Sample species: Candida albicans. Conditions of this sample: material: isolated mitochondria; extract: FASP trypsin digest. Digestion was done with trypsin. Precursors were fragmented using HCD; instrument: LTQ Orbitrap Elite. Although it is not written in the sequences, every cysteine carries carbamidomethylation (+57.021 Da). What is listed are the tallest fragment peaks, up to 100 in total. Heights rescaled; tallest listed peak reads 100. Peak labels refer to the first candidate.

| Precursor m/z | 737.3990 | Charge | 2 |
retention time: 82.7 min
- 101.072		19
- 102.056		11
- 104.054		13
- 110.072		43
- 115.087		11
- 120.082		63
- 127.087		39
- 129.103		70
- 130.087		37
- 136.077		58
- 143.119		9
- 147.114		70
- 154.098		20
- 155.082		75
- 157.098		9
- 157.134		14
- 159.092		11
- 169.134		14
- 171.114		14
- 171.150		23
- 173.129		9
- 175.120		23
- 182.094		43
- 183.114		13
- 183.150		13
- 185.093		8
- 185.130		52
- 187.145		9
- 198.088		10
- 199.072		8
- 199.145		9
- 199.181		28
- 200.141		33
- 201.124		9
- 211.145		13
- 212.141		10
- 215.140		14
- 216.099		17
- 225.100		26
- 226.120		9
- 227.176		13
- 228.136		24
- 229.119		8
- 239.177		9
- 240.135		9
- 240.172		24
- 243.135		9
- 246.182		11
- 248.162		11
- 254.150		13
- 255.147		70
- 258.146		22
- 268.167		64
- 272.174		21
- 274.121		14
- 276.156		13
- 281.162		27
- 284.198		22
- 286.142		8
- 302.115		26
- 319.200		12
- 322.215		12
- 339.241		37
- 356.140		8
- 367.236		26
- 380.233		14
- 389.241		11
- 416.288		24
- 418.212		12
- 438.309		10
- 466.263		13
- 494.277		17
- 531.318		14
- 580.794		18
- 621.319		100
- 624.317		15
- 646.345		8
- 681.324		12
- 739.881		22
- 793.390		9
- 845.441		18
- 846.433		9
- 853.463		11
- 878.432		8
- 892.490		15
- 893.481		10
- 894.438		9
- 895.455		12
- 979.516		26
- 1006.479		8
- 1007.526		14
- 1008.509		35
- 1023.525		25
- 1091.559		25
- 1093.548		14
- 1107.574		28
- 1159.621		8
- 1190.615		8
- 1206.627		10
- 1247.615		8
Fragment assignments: {"147.114": "y1+", "276.156": "y2+", "389.241": "y3+", "892.490": "y8+", "1023.525": "y9+", "580.794": "y10++", "1247.615": "y11+", "624.317": "y11++", "227.176": "b2+", "853.463": "b8+", "129.103": "y1-H2O+", "130.087": "y1-NH3+", "258.146": "y2-H2O+", "199.181": "a2+", "356.140": "int SHM", "102.056": "imm E", "104.054": "imm M", "110.072": "imm H"}
Ranking:
1) ILSHMSAIMTLEK [near certain]
Mods: none; Elemental formula: C64H112N16O19S2; Calculated mass: 1472.7731 Da; Backbone bonds with an ion: 8 of 12; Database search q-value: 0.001; From protein: oxaloacetate tautomerase (CAALFM_C114320CA, A0A1D8PFV6); Residues: 168-180; Stretches of unproven order: S6-I8, M9-T10